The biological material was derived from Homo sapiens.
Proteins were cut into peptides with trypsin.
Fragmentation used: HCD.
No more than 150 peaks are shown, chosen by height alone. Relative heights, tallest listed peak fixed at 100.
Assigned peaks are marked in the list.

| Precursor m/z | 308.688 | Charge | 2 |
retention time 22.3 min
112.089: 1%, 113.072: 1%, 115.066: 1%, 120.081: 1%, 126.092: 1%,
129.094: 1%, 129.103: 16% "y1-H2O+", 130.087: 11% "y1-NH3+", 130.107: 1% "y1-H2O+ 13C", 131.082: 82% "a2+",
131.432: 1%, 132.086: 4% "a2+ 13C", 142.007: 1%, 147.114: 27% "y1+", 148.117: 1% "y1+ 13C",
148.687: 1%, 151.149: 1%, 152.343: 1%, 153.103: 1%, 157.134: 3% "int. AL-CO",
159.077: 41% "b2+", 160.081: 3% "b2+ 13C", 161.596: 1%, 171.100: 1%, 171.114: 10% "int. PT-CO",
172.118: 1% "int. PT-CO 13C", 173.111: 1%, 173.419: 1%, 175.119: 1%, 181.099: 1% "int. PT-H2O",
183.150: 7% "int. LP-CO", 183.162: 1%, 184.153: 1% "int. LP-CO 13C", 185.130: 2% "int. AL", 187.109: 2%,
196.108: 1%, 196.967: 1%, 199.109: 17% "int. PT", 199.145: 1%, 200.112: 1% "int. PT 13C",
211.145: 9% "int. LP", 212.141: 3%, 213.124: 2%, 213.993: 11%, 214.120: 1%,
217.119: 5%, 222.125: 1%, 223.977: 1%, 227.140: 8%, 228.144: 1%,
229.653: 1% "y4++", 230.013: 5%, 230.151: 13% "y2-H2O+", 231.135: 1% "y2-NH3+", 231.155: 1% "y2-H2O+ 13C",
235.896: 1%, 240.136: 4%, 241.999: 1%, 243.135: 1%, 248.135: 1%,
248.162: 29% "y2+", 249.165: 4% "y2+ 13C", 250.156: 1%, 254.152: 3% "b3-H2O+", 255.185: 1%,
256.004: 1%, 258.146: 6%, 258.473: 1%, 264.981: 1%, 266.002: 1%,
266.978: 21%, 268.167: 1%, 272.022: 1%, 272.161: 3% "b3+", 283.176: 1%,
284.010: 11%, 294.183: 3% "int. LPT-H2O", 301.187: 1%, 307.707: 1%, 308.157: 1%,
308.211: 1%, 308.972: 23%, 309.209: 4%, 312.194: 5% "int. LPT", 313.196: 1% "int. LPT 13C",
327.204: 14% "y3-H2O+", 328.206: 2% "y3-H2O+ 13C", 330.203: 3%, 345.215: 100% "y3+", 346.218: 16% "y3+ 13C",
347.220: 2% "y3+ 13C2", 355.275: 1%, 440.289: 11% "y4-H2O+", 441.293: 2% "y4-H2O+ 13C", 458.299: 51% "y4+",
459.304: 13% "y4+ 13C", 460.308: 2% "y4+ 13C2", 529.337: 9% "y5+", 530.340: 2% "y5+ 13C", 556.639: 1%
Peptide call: SALPTK
ID confidence: secure, 99%
Modified residues: none | Calculated mass: 615.3592 Da | Bonds covered: 5 of 5 | Observed mass: 615.361 Da | Stretches of unproven order: none